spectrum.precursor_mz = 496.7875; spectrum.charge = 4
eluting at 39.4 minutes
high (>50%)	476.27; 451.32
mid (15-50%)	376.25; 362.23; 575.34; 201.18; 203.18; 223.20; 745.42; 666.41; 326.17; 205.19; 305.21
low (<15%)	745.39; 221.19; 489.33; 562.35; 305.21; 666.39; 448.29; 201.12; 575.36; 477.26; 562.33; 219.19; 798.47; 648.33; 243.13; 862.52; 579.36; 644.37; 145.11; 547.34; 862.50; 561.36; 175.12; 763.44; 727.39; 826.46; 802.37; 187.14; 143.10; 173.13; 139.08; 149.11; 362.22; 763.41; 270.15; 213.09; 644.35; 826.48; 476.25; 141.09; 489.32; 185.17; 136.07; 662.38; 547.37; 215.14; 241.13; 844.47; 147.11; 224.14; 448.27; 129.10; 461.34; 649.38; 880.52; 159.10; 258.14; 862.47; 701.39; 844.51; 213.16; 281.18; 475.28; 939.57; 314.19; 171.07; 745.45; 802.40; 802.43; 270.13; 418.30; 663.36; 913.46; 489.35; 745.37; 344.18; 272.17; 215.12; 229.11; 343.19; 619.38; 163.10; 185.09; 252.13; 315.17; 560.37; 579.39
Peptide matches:
1) (+304.21)-GNVSTVIETISQK(+304.21) (0.99)
Chemical formula: C72[13C]14H150N22[15N]2O28 | Calculated mass: 1983.1462 Da | Error: -12.7 ppm | Explained intensity: 38% | Bonds covered: 9 of 12 | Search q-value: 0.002 | Source protein: Acyl-CoA dehydrogenase family member 9 (ACAD9, A0ABI7WV24) | Protein's organism: Felis catus | Measured neutral mass: 1983.121 Da | Order taken from the database: I7-I10
Annotated peaks: 305.21 is cleaved tag | 326.17 is int(IET-H2O) | 344.18 is int(IET) | 362.23 is b1 | 448.29 is a2 | 451.32 is y1 | 476.27 is b2 | 561.36 is y2-H2O | 562.35 is y2-NH3 | 575.34 is b3 | 579.39 is y2 | 644.37 is b4-H2O | 649.38 is y3-NH3 | 662.38 is b4 | 666.41 is y3 | 745.42 is b5-H2O | 763.41 is b5 | 844.47 is b6-H2O | 862.50 is b6 | 862.52 is y5-H2O

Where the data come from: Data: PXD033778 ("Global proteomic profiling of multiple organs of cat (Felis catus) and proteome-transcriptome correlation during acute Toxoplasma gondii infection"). Sample: Felis catus. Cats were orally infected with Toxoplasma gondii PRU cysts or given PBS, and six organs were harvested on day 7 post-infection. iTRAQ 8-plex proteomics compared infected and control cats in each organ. The sample: time: 7 days post-infection. Digestion: trypsin. Spectra from TripleTOF 5600.